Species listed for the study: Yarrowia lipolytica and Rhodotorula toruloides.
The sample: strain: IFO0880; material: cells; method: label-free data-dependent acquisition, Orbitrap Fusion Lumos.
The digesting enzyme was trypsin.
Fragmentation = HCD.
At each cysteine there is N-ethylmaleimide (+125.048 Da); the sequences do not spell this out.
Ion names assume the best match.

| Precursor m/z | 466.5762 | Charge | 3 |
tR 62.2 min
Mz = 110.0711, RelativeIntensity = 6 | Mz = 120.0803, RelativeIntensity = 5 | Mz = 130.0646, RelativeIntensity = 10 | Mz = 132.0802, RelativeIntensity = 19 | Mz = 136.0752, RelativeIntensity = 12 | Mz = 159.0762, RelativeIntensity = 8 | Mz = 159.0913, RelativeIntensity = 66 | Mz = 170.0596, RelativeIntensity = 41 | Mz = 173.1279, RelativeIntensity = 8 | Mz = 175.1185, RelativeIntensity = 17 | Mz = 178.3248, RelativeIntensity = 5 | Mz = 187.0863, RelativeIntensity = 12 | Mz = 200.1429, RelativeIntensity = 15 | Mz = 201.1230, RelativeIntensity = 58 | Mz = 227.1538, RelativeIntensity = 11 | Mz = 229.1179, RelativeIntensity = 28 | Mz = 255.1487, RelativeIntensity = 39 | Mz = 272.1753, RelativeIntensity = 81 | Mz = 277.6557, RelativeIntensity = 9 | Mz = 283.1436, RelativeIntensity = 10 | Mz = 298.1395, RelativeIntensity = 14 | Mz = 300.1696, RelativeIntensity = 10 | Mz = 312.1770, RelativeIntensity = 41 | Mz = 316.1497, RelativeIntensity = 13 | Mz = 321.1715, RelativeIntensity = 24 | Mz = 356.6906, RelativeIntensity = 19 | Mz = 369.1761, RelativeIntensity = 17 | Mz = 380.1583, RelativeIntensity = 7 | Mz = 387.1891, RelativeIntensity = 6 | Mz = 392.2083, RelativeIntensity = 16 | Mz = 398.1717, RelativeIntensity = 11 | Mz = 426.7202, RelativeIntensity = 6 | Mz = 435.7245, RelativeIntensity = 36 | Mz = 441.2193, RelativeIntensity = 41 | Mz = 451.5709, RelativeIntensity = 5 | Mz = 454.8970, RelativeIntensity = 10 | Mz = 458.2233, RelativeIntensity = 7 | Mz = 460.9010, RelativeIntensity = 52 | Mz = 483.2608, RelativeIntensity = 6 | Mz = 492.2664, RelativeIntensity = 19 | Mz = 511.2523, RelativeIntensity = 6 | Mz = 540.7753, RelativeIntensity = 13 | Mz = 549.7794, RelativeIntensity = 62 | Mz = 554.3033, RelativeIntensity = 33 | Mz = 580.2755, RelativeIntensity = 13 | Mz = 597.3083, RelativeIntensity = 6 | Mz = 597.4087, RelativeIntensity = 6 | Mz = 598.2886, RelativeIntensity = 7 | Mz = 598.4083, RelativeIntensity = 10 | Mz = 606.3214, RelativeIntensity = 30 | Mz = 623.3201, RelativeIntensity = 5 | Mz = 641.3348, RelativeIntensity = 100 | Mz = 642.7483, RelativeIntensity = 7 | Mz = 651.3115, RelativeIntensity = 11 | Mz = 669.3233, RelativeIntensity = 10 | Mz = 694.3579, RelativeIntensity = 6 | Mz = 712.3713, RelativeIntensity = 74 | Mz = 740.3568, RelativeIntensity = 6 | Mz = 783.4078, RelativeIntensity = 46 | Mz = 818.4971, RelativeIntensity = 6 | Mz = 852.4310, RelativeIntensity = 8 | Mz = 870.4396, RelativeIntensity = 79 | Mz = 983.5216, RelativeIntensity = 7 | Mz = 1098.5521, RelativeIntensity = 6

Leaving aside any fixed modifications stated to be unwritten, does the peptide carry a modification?
The answer is no.

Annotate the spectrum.
110.0711 Imm-H, 159.0762 SA internal, 159.0913 Imm-W, 173.1279 LS-CO internal, 175.1185 y1, 201.1230 LS internal, 229.1179 ID internal, 272.1753 a2, 277.6557 y4²⁺, 298.1395 DLS-H2O internal, 300.1696 b2, 312.1770 y2, 316.1497 DLS internal, 321.1715 y5²⁺, 356.6906 y6²⁺, 387.1891 DLSA internal, 392.2083 y7²⁺, 426.7202 y8-H2O²⁺, 435.7245 y8²⁺, 441.2193 y3, 460.9010 precursor-NH3³⁺, 483.2608 y9-H2O²⁺, 492.2664 y9²⁺, 540.7753 y10-H2O²⁺, 549.7794 y10²⁺, 554.3033 y4, 606.3214 y11²⁺, 623.3201 y5-H2O, 641.3348 y5, 694.3579 y6-H2O, 712.3713 y6, 783.4078 y7, 852.4310 y8-H2O, 870.4396 y8, 983.5216 y9, 1098.5521 y10

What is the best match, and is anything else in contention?
1. WIDLSAASLEHR (very strong)

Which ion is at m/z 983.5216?
m/z 983.5216 is y9: the last 9 residues (LSAASLEHR), charge 1+.

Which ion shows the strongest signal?
Peak m/z 641.3348 -> y5: the last 5 residues (SLEHR), charge 1+.

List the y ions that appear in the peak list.
y1, y2, y3, y4, y5, y6, y7, y8, y9, y10 and y11.

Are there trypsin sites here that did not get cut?
It has none.